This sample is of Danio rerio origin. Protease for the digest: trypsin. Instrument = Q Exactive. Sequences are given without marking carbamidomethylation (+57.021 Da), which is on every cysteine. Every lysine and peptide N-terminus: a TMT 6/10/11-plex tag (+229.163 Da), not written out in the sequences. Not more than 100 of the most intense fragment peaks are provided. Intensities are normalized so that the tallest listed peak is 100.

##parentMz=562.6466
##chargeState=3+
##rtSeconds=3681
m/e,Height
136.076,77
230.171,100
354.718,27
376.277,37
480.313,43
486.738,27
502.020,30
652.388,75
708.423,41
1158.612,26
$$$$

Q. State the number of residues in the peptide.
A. Residue count: 9.

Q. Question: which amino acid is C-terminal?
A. Lysine, i.e. K.

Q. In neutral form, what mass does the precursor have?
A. 1684.918 Da = 3 × (m/z − 1.00728).

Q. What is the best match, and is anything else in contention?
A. LHIDYYFEK
Chance of being right: 99%

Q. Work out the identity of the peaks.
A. y1 = 376.277; y3 = 652.388; b2 = 480.313; b4 = 708.423; b4(2+) = 354.718; imm(Y) = 136.076; cleaved tag = 230.171

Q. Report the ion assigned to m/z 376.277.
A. The peak at m/z 376.277 is y1: the last residue (K), charge 1+.